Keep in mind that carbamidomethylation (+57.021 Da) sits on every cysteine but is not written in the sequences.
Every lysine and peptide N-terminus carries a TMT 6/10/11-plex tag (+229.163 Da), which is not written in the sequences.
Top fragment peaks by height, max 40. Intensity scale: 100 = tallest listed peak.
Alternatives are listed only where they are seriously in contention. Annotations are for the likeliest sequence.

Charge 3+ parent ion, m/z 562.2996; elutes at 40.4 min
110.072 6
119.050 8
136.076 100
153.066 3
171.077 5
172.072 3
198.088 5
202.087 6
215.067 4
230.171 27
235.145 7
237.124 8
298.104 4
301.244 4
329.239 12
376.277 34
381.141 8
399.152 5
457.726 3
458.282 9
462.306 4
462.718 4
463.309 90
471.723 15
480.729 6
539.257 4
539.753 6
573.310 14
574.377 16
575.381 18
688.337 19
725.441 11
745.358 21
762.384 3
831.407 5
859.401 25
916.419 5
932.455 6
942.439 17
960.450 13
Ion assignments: 136.076 (Y immonium), 172.072 (internal-GN), 230.171 (intact tag), 301.244 (a1), 329.239 (b1), 376.277 (y1), 458.282 (b2), 463.309 (y2), 573.310 (b3), 688.337 (b4), 725.441 (y4), 745.358 (b5), 831.407 (a6), 859.401 (b6), 932.455 (a7), 942.439 (b7-H2O), 960.450 (b7)
Ranked matches:
- VEDN[Deamidated]GNTYVSK (0.99)
Theoretical neutral mass: 1683.8721 Da
Error: +2.9 ppm
Backbone bonds with an ion: 9 of 10
Measured neutral mass: 1683.877 Da
Stretches of unproven order: Y8-V9

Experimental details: This sample is of Oreochromis niloticus niloticus origin. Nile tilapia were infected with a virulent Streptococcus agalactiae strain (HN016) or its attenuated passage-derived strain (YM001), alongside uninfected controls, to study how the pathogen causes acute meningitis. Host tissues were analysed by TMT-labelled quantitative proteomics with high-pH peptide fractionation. The sample: fraction: 5. enzyme=trypsin. Data were collected with HCD fragmentation on Q Exactive.